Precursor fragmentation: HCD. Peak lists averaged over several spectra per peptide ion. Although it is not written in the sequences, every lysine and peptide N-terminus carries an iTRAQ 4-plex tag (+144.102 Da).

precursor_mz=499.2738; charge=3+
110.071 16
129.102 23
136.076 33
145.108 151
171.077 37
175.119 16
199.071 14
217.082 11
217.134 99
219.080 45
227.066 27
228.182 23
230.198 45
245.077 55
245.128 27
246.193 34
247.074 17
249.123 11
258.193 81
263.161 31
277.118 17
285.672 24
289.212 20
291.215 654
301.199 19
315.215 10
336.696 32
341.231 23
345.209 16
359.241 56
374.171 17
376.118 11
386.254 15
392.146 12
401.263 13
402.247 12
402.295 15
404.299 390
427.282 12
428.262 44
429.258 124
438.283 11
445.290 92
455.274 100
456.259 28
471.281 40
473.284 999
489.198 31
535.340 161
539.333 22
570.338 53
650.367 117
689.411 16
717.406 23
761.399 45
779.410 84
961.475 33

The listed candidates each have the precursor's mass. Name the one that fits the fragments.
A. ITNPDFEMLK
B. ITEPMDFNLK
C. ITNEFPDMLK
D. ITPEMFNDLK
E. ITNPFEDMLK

E. b and y ions with a match: 8 for A, 5 for B, 8 for C, 5 for D and 11 for E.

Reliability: 99%
Labelled peaks: 291.215 = y1, 404.299 = y2, 535.340 = y3, 650.367 = y4, 779.410 = y5, 258.193 = b1, 359.241 = b2, 473.284 = b3, 570.338 = b4, 717.406 = b5, 961.475 = b7, 761.399 = y5-H2O, 341.231 = b2-H2O, 455.274 = b3-H2O, 456.259 = b3-NH3, 230.198 = a1, 445.290 = a3, 689.411 = a5, 217.082 = int ED-CO, 217.134 = int PF-CO, 219.080 = int DM-CO, 227.066 = int ED-H2O, 245.077 = int ED, 245.128 = int PF, 247.074 = int DM, 249.123 = int FE-CO, 277.118 = int FE, 374.171 = int PFE, 376.118 = int EDM, 392.146 = int FED, 489.198 = int PFED, 145.108 = whole tag